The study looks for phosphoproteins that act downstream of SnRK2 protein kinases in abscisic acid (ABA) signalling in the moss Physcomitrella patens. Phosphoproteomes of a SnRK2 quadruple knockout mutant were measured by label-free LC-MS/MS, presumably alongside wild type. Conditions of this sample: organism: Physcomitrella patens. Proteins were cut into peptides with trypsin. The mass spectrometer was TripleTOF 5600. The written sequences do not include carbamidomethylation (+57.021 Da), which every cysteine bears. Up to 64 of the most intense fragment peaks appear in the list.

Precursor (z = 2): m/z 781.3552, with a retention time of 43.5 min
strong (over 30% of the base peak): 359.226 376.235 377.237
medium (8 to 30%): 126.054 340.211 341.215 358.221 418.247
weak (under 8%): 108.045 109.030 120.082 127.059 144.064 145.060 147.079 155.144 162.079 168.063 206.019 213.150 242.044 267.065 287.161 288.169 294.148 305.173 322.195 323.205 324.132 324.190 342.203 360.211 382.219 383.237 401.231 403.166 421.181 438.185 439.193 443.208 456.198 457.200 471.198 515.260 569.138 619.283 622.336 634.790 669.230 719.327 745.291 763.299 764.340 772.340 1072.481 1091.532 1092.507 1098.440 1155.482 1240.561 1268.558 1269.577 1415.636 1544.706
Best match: HADFPGSNNGTGLFQ - 55%
Ion assignments: 120.082 -> imm(F) | 147.079 -> y1 | 294.148 -> y2 | 324.132 -> b3 | 443.208 -> a4 | 471.198 -> b4 | 634.790 -> b13++ | 719.327 -> y7-NH3 | 772.340 -> precursor-H2O++ | 1091.532 -> y11 | 1098.440 -> b11 | 1155.482 -> b12 | 1268.558 -> b13 | 1415.636 -> b14